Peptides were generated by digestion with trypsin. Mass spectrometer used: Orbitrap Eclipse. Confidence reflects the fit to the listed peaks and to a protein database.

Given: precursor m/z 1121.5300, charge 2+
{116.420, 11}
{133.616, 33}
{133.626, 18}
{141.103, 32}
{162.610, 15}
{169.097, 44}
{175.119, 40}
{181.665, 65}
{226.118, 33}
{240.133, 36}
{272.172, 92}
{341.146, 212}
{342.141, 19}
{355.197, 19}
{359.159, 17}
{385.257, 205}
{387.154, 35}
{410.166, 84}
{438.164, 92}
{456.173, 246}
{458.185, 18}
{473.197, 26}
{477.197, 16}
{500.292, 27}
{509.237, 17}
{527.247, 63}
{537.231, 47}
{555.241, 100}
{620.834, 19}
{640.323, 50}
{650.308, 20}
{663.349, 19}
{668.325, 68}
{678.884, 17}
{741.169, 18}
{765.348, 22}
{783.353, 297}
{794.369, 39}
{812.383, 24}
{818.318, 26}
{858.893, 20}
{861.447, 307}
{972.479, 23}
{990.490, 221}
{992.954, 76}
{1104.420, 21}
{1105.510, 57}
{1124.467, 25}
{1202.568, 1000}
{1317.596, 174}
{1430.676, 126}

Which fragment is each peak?
175.119 [y1], 272.172 [y2], 385.257 [y3], 663.349 [y5], 861.447 [y7], 990.490 [y8], 1105.510 [y9], 1202.568 [y10], 1317.596 [y11], 1430.676 [y12], 992.954 [y18++], 355.197 [b4], 812.383 [b9], 972.479 [y8-H2O], 240.133 [b3-H2O], 794.369 [b9-H2O], 141.103 [internal PA-CO], 169.097 [internal PA], 226.118 [internal PAG], 341.146 [internal PAGD], 387.154 [internal GDDV], 456.173 [internal PAGDD], 477.197 [internal PTYD], 555.241 [internal PAGDDV]

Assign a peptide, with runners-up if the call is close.
GSIPAGDDVLDPDEPTYDLPR, probability 99%

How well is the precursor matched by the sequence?
Using the theoretical m/z of 1121.5291, one obtains an error of +0.8 ppm.

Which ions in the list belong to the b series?
b4 and b9.

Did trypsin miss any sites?
Missed sites: 0.